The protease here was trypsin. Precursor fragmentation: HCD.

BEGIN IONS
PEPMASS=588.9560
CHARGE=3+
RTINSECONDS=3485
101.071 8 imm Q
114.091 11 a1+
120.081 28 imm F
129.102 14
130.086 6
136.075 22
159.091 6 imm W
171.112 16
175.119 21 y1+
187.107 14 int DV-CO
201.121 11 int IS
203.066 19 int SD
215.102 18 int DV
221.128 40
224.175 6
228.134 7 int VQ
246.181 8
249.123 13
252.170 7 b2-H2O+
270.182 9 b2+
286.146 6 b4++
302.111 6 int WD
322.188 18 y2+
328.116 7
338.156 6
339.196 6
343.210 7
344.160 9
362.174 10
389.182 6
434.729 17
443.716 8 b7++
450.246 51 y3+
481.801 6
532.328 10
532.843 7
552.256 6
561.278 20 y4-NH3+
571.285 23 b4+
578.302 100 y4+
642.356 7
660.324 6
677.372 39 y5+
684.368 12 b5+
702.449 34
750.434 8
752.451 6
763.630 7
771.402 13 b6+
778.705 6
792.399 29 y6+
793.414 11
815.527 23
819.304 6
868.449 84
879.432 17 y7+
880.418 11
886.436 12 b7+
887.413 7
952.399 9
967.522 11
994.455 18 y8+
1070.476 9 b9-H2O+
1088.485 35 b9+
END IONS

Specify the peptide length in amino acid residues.
Residue count: 14.

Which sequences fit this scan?
#1 (ac)-VKWDISDSDVQQFR (99%)

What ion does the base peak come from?
The ion y4+ accounts for m/z 578.302: the last 4 residues (QQFR), charge 1+.

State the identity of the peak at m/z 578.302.
What appears at m/z 578.302 is y4+, namely the last 4 residues (QQFR), charge 1+.

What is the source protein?
Collagen alpha-1(XIV) chain (COL14A1, Q05707), residues 753 to 766.

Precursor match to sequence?
Theoretical m/z = 588.9566, thus error = -1.0 ppm.